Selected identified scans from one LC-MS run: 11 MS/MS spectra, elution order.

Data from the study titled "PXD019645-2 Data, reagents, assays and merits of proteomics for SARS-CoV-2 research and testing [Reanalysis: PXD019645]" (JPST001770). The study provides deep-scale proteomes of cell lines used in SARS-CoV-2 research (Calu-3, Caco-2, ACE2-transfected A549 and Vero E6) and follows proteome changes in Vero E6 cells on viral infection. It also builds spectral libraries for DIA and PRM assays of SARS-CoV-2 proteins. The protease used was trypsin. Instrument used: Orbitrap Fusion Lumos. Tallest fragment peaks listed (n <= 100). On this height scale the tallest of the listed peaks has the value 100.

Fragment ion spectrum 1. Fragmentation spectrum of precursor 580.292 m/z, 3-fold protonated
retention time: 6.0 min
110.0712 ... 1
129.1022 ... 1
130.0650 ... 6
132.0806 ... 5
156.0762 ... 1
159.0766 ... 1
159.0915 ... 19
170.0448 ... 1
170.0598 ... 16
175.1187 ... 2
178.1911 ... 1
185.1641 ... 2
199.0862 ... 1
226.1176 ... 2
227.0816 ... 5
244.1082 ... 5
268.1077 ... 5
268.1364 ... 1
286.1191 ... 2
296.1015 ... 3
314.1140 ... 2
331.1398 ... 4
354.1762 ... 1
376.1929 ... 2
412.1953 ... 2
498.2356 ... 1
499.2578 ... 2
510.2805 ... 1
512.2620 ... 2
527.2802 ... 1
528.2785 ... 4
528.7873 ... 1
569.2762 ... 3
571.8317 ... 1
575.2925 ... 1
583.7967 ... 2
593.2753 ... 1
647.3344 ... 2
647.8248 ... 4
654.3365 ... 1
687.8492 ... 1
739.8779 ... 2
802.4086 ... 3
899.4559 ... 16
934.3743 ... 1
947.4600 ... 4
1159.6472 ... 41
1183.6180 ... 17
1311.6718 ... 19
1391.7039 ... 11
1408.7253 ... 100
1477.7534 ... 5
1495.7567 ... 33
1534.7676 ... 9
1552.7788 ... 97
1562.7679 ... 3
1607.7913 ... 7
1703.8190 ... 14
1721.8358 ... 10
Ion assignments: 175.1187 -> y1 | 376.1929 -> y3 | 802.4086 -> y7 | 899.4559 -> y8 | 528.2785 -> y9 2+ | 1183.6180 -> y10 | 1311.6718 -> y11 | 1408.7253 -> y12 | 1495.7567 -> y13 | 499.2578 -> y13 3+ | 1552.7788 -> y14 | 244.1082 -> b2 | 331.1398 -> b3 | 583.7967 -> y10-NH3 2+ | 647.3344 -> y11-H2O 2+ | 647.8248 -> y11-NH3 2+ | 1391.7039 -> y12-NH3 | 1477.7534 -> y13-H2O | 1534.7676 -> y14-H2O | 412.1953 -> b7-NH3 2+ | 226.1176 -> int. PQ | 354.1762 -> int. PQQ | 510.2805 -> int. PQQR | 159.0915 -> Imm-W
Best hit: WGSPQQRPPISENSR [99%]
Mods: none

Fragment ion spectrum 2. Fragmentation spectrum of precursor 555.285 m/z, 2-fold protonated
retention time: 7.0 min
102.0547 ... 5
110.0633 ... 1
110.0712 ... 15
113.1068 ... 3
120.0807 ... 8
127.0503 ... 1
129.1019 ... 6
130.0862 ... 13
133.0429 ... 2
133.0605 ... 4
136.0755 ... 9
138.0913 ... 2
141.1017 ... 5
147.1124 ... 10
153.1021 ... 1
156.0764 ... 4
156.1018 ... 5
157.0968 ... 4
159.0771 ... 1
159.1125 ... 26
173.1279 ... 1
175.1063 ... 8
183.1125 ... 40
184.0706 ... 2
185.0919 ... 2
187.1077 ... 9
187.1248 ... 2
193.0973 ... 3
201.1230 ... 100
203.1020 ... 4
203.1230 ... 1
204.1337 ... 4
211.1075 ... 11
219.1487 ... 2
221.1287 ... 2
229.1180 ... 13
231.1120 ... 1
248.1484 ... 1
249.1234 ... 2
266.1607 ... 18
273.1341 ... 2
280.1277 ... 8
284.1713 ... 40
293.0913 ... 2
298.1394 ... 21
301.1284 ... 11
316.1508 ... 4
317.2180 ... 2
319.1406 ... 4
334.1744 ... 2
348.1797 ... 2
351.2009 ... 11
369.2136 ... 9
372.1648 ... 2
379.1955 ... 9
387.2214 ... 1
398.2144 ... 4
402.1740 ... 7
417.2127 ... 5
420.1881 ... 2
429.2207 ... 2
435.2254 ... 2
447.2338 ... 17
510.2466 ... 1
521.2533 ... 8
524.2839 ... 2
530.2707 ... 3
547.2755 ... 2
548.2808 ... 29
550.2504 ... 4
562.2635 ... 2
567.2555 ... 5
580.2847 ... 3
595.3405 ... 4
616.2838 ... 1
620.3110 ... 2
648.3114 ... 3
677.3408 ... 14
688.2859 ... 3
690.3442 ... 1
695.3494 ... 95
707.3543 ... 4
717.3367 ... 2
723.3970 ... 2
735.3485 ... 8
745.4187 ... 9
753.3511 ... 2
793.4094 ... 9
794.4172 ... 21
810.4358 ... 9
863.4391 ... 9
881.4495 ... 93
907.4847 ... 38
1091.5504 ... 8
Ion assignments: 147.1124 -> y1 | 284.1713 -> y2 | 447.2338 -> y3 | 548.2808 -> y4 | 695.3494 -> y5 | 348.1797 -> y5 2+ | 794.4172 -> y6 | 881.4495 -> y7 | 229.1180 -> b2 | 316.1508 -> b3 | 129.1019 -> y1-H2O | 130.0862 -> y1-NH3 | 266.1607 -> y2-H2O | 429.2207 -> y3-H2O | 530.2707 -> y4-H2O | 677.3408 -> y5-H2O | 863.4391 -> y7-H2O | 211.1075 -> b2-H2O | 298.1394 -> b3-H2O | 102.0547 -> a1 | 201.1230 -> a2 | 159.1125 -> int. VS-CO | 187.1077 -> int. VS | 221.1287 -> int. FT-CO | 231.1120 -> int. FT-H2O | 249.1234 -> int. FT | 273.1341 -> int. YH-CO | 301.1284 -> int. YH | 334.1744 -> int. SVF | 402.1740 -> int. TYH | 435.2254 -> int. SVFT | 110.0712 -> Imm-H | 120.0807 -> Imm-F | 136.0755 -> Imm-Y
Best hit: EVSVFTYHK [99%]
Mods: none

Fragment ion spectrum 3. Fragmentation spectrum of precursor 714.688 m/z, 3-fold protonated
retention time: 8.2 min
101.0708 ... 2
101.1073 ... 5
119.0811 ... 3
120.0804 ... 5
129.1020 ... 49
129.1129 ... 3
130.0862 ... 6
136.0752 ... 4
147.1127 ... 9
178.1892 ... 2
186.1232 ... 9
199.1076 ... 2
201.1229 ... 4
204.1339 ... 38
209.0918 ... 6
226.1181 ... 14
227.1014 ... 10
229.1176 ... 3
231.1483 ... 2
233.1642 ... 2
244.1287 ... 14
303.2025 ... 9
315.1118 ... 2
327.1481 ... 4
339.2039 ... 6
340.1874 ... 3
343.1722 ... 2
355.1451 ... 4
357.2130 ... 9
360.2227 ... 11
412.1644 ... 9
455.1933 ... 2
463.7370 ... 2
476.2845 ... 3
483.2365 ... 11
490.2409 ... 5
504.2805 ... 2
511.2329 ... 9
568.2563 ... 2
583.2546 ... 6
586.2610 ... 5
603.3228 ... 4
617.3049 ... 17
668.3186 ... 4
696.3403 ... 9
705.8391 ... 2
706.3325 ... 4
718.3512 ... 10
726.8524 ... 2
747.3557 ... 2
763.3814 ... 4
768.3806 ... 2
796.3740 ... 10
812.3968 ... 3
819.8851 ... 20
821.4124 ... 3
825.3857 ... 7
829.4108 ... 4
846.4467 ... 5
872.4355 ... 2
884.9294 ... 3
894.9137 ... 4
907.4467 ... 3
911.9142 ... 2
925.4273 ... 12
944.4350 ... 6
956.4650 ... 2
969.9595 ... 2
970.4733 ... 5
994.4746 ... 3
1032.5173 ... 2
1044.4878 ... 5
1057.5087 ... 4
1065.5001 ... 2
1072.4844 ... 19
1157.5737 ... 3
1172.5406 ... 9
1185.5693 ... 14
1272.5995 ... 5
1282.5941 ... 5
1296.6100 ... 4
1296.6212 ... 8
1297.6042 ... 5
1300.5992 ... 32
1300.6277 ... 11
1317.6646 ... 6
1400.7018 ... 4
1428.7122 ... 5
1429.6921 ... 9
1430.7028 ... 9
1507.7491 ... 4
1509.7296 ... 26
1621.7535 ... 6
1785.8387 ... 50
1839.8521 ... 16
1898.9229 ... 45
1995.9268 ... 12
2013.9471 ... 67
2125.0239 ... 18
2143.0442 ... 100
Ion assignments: 147.1127 -> y1 | 204.1339 -> y2 | 303.2025 -> y3 | 360.2227 -> y4 | 617.3049 -> y6 | 1296.6100 -> y12 | 726.8524 -> y13 2+ | 1509.7296 -> y14 | 819.8851 -> y15 2+ | 1785.8387 -> y16 | 1898.9229 -> y17 | 2013.9471 -> y18 | 244.1287 -> b2 | 357.2130 -> b3 | 504.2805 -> b4 | 846.4467 -> b7 | 1300.6277 -> b11 | 763.3814 -> b13 2+ | 1839.8521 -> b16 | 969.9595 -> b17 2+ | 1995.9268 -> b18 | 129.1020 -> y1-H2O | 130.0862 -> y1-NH3 | 186.1232 -> y2-H2O | 825.3857 -> y8-NH3 | 718.3512 -> y13-NH3 2+ | 1621.7535 -> y15-NH3 | 226.1181 -> b2-H2O | 227.1014 -> b2-NH3 | 339.2039 -> b3-H2O | 340.1874 -> b3-NH3 | 829.4108 -> b7-NH3 | 463.7370 -> b8-NH3 2+ | 705.8391 -> b12-H2O 2+ | 706.3325 -> b12-NH3 2+ | 1507.7491 -> b13-H2O | 911.9142 -> b16-NH3 2+ | 101.1073 -> a1 | 476.2845 -> a4 | 201.1229 -> int. DL-CO | 229.1176 -> int. DL | 315.1118 -> int. PC(cam)G | 343.1722 -> int. EGR | 355.1451 -> int. PPC(cam) | 412.1644 -> int. PPC(cam)G | 455.1933 -> int. PPME | 490.2409 -> int. FEGR | 511.2329 -> int. PPC(cam)GV | 568.2563 -> int. PPC(cam)GVG | 583.2546 -> int. PPMEQ | 101.0708 -> Imm-Q | 120.0804 -> Imm-F | 129.1129 -> Imm-R | 1297.6042 -> y12 13C
Best hit: KDLFEGRPPMEQPPC(cam)GVGK [99%]
Mods: carbamidomethylation on C15

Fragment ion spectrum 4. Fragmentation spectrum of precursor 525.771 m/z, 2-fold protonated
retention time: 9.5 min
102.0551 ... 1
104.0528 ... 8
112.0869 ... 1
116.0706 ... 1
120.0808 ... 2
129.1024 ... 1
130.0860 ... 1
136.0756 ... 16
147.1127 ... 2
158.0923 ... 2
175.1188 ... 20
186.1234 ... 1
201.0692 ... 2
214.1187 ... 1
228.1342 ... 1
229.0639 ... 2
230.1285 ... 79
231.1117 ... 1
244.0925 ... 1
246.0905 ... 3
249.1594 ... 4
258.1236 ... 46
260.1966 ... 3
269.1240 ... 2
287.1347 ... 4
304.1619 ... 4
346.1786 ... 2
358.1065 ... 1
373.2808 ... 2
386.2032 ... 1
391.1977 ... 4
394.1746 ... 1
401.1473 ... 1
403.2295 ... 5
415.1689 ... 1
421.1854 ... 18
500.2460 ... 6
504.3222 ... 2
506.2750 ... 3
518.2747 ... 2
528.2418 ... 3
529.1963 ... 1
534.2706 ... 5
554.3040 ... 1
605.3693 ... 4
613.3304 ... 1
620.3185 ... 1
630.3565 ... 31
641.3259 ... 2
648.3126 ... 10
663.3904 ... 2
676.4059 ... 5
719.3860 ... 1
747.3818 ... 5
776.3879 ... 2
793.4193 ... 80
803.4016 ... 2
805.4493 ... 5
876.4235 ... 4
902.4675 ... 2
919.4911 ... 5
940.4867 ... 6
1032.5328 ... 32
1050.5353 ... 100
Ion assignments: 147.1127 -> y1 | 260.1966 -> y2 | 373.2808 -> y3 | 504.3222 -> y4 | 605.3693 -> y5 | 676.4059 -> y6 | 805.4493 -> y7 | 403.2295 -> y7 2+ | 919.4911 -> y8 | 246.0905 -> b2 | 129.1024 -> y1-H2O | 130.0860 -> y1-NH3 | 902.4675 -> y8-NH3 | 229.0639 -> b2-NH3 | 358.1065 -> b3-NH3 | 1050.5353 -> precursor | 102.0551 -> Imm-E | 104.0528 -> Imm-M
Best hit: MNEATMLLK [90%]
Mods: none

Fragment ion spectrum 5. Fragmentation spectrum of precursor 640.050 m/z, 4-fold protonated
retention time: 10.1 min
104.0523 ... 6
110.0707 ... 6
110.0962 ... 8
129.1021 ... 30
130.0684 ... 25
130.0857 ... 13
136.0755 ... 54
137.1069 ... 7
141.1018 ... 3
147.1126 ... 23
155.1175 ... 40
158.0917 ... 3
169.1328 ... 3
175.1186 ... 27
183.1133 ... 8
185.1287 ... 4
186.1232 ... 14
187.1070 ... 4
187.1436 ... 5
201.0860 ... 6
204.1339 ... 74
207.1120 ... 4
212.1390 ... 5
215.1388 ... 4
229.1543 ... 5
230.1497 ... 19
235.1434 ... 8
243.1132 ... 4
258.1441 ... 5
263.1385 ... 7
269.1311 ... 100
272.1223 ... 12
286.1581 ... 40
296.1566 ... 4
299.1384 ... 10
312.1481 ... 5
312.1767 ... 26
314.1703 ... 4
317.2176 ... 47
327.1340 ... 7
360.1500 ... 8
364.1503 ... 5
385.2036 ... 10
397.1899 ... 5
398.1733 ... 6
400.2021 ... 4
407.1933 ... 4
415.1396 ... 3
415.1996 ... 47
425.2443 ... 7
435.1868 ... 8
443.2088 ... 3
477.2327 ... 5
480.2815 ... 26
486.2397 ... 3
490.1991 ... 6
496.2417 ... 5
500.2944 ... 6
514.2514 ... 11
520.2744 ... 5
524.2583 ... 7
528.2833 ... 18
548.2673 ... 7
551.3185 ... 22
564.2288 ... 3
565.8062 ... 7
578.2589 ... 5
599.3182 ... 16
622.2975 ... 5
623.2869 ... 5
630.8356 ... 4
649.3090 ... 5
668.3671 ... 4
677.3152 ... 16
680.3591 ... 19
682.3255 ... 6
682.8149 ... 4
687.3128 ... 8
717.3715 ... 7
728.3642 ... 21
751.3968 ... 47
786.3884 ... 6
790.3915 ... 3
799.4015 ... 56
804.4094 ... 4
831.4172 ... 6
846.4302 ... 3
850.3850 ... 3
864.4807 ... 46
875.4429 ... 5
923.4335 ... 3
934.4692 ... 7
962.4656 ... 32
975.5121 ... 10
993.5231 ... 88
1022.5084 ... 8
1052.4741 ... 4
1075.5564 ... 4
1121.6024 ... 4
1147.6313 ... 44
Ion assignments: 175.1186 -> y1 | 312.1767 -> y2 | 524.2583 -> y4 | 687.3128 -> y5 | 786.3884 -> y6 | 923.4335 -> y7 | 1052.4741 -> y8 | 682.3255 -> y11 2+ | 327.1340 -> b2 | 490.1991 -> b3 | 158.0917 -> y1-NH3 | 299.1384 -> a2 | 110.0707 -> Imm-H | 136.0755 -> Imm-Y
Best hit: YYYVQNVYTPVDEHVYPDHR [90%]
Mods: none

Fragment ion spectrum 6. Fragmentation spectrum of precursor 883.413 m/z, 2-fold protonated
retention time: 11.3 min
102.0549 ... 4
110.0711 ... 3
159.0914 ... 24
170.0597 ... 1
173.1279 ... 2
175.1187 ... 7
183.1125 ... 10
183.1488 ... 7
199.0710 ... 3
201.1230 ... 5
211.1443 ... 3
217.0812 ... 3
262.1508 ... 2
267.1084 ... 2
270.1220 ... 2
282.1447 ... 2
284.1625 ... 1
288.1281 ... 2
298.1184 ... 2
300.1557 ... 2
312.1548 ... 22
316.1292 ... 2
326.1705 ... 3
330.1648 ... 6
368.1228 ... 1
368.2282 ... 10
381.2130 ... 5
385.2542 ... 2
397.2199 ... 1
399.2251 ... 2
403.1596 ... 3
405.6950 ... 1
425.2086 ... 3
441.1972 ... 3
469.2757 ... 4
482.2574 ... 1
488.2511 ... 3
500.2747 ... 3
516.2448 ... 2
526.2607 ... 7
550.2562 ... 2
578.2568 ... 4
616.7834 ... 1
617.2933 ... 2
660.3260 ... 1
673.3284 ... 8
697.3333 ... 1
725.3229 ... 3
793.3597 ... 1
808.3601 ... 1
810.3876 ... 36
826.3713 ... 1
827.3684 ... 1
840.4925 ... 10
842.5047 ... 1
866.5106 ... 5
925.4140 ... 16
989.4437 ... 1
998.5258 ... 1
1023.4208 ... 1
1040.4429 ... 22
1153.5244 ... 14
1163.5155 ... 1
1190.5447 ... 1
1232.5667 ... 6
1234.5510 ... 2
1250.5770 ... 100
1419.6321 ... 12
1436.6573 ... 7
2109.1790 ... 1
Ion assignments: 175.1187 -> y1 | 262.1508 -> y2 | 425.2086 -> y3 | 526.2607 -> y4 | 673.3284 -> y5 | 810.3876 -> y6 | 925.4140 -> y7 | 1040.4429 -> y8 | 1153.5244 -> y9 | 1250.5770 -> y10 | 1436.6573 -> y11 | 201.1230 -> b2 | 330.1648 -> b3 | 516.2448 -> b4 | 793.3597 -> y6-NH3 | 1023.4208 -> y8-NH3 | 1232.5667 -> y10-H2O | 616.7834 -> y10-H2O 2+ | 1419.6321 -> y11-NH3 | 183.1125 -> b2-H2O | 312.1548 -> b3-H2O | 173.1279 -> a2 | 488.2511 -> a4 | 183.1488 -> int. PI-CO | 199.0710 -> int. SE-H2O | 211.1443 -> int. PI | 217.0812 -> int. SE | 298.1184 -> int. EW-H2O | 316.1292 -> int. EW | 326.1705 -> int. PID | 397.2199 -> int. WPI | 403.1596 -> int. SEW | 441.1972 -> int. PIDD | 578.2568 -> int. PIDDH | 725.3229 -> int. PIDDHF | 102.0549 -> Imm-E | 110.0711 -> Imm-H | 159.0914 -> Imm-W
Best hit: ISEWPIDDHFTYSR [99%]
Mods: none

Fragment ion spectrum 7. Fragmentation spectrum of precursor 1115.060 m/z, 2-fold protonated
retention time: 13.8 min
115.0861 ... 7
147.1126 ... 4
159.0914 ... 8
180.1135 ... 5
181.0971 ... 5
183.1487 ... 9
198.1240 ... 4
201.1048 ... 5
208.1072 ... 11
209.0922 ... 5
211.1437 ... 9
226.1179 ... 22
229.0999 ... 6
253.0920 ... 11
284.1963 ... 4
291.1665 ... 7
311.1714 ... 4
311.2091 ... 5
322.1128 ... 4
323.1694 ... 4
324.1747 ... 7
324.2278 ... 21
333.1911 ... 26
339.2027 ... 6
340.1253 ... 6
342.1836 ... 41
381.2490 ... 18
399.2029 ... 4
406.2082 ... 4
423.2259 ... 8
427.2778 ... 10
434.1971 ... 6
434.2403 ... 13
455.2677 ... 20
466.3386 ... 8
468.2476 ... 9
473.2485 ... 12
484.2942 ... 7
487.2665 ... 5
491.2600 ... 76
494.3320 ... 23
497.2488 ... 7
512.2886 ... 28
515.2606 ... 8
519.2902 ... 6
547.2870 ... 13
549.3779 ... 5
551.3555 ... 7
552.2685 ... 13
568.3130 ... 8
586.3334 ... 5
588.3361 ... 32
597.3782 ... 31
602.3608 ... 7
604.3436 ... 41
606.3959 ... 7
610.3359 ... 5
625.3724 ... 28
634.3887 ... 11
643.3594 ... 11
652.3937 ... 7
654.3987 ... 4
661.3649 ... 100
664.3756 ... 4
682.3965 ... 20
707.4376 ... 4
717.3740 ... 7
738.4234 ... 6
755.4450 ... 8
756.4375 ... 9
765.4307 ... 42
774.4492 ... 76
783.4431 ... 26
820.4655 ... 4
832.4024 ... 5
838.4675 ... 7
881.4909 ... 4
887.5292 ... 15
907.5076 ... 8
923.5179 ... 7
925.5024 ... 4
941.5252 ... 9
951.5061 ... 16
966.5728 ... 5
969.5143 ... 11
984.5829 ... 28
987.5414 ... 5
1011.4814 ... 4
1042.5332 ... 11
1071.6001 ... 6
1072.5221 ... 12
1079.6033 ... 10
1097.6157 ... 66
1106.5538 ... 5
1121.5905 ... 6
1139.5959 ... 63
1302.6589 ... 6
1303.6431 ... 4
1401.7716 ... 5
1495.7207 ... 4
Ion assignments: 147.1126 -> y1 | 291.1665 -> y3 | 588.3361 -> y6 | 717.3740 -> y7 | 832.4024 -> y8 | 1042.5332 -> y10 | 1139.5959 -> y11 | 1302.6589 -> y12 | 226.1179 -> b2 | 323.1694 -> b3 | 1121.5905 -> y11-H2O | 208.1072 -> b2-H2O | 209.0922 -> b2-NH3 | 434.1971 -> b4-NH3 | 547.2870 -> b5-NH3 | 1072.5221 -> b9-H2O | 1495.7207 -> b13-NH3 | 198.1240 -> a2 | 1106.5538 -> precursor-NH3 2+
Best hit: QPPQIESFYPPLDEPSIGSK [99%]
Mods: none

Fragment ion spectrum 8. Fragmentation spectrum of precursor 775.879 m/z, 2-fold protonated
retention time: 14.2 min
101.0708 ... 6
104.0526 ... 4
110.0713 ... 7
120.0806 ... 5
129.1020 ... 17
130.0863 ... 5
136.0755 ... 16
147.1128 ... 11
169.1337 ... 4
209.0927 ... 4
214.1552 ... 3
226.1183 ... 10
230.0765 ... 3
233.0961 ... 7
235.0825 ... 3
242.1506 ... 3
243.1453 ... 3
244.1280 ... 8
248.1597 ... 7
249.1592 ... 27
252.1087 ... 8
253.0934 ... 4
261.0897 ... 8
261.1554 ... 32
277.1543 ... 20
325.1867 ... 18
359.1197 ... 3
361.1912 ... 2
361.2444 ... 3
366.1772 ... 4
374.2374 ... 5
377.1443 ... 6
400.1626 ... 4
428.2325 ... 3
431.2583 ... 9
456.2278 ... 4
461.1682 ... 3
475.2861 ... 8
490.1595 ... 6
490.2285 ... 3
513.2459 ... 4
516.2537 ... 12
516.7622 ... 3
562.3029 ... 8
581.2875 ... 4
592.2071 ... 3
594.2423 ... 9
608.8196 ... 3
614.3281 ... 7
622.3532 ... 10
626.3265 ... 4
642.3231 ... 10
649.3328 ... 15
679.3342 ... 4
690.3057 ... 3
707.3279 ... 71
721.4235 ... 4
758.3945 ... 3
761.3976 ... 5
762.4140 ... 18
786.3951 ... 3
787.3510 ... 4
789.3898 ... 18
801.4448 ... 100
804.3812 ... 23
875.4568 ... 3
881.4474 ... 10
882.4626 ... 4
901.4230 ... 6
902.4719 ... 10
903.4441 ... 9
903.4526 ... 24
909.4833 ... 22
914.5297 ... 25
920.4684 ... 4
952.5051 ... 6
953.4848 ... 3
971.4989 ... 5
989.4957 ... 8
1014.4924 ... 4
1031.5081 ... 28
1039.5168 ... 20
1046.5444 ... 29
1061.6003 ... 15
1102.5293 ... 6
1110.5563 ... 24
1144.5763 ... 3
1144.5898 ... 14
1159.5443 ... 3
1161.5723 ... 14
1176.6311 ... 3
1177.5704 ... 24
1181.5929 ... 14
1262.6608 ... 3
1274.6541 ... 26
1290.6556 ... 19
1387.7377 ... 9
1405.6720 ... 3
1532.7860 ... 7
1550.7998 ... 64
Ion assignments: 801.4448 -> y7 | 914.5297 -> y8 | 1061.6003 -> y9 | 1176.6311 -> y10 | 1290.6556 -> y11 | 261.0897 -> b2 | 490.1595 -> b4 | 233.0961 -> a2 | 104.0526 -> Imm-M | 120.0806 -> Imm-F
Best hit: MENDFLPSLELSR [90%]
Mods: none

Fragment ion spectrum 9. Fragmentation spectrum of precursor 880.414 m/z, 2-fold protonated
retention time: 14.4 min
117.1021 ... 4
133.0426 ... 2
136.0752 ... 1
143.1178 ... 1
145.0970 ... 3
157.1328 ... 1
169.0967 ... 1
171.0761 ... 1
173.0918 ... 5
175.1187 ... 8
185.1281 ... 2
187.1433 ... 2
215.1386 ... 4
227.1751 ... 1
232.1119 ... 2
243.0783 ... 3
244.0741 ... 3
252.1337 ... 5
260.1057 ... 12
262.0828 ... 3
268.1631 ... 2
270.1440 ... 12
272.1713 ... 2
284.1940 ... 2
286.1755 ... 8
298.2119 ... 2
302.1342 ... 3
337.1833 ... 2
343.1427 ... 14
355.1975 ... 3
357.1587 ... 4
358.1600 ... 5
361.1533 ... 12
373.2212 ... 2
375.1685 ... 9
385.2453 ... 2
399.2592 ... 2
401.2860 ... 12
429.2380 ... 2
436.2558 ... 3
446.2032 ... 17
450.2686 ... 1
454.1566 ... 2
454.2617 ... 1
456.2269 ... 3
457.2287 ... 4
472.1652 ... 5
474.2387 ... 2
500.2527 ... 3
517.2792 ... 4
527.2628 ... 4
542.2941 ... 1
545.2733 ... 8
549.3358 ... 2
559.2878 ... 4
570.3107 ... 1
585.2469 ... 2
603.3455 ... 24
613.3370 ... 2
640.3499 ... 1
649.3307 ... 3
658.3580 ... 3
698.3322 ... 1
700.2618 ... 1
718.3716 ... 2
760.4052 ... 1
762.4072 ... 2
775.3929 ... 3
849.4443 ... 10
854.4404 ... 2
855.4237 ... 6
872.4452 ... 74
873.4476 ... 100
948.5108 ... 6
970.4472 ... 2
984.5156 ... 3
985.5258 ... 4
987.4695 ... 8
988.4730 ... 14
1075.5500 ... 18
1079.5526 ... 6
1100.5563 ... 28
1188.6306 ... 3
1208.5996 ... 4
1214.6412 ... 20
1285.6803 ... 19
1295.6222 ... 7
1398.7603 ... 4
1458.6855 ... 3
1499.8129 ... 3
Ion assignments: 175.1187 -> y1 | 272.1713 -> y2 | 373.2212 -> y3 | 649.3307 -> y5 | 762.4072 -> y6 | 849.4443 -> y7 | 948.5108 -> y8 | 1079.5526 -> y9 | 1208.5996 -> y10 | 1295.6222 -> y11 | 1458.6855 -> y12 | 173.0918 -> b2 | 302.1342 -> b3 | 145.0970 -> a2 | 136.0752 -> Imm-Y
Best hit: TAEYSEMVSLFETPR [90%]
Mods: none
Likely interfering peptide: LEDVLIPEQQFTLGR, charge 2, m/z 879.47; its peaks: 358.1600 -> b3 | 457.2287 -> b4 | 570.3107 -> b5 | 1075.5500 -> y9 | 1188.6306 -> y10

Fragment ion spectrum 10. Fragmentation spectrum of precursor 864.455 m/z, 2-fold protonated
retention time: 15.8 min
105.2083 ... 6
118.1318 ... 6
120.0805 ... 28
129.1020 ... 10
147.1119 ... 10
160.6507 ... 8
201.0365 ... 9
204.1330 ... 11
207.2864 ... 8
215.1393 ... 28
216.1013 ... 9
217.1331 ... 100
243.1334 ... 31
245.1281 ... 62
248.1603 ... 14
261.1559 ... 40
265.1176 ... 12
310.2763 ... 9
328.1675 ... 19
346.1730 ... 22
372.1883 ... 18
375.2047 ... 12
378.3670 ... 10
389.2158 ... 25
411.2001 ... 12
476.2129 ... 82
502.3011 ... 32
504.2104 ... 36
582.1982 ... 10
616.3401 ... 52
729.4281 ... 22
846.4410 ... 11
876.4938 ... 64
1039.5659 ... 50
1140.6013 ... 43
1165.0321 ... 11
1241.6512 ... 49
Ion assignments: 147.1119 -> y1 | 204.1330 -> y2 | 261.1559 -> y3 | 389.2158 -> y4 | 502.3011 -> y5 | 616.3401 -> y6 | 729.4281 -> y7 | 876.4938 -> y8 | 1039.5659 -> y9 | 1140.6013 -> y10 | 1241.6512 -> y11 | 243.1334 -> b2 | 129.1020 -> y1-H2O | 372.1883 -> y4-NH3 | 215.1393 -> a2 | 217.1331 -> int. PF-CO | 245.1281 -> int. PF | 265.1176 -> int. TY | 328.1675 -> int. PFT-H2O | 346.1730 -> int. PFT | 375.2047 -> int. FLN | 120.0805 -> Imm-F
Best hit: IEPFTTYFLNLQGGK [99%]
Mods: none

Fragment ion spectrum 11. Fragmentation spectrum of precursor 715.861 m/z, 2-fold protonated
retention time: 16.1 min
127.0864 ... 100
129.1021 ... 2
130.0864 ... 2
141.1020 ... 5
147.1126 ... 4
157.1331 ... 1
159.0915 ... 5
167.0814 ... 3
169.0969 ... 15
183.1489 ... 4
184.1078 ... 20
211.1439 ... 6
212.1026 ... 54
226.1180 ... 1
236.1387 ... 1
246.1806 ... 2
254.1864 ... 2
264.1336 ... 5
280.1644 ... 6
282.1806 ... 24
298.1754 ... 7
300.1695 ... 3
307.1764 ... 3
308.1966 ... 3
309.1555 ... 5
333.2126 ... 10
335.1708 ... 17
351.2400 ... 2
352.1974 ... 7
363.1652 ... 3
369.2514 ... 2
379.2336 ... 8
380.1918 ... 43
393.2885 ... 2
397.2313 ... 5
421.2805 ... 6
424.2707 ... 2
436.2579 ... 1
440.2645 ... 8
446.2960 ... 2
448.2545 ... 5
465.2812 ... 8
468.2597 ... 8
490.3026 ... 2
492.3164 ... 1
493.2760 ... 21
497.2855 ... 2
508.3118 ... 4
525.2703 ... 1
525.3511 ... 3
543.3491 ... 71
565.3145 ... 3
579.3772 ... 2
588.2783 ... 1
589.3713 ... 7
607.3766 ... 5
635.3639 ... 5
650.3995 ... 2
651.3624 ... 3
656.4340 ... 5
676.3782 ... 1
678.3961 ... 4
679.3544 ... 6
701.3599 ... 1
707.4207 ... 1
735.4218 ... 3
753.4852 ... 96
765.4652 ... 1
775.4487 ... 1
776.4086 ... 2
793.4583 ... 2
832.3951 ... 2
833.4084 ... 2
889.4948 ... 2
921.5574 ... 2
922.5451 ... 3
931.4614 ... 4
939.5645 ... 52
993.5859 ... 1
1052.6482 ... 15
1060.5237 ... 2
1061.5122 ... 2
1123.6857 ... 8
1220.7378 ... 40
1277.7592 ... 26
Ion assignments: 588.2783 -> y4 | 701.3599 -> y5 | 832.3951 -> y6 | 931.4614 -> y7 | 1060.5237 -> y8 | 157.1331 -> a2 | 159.0915 -> Imm-W
Best hit: ALWEVMLSYYR [90%]
Mods: none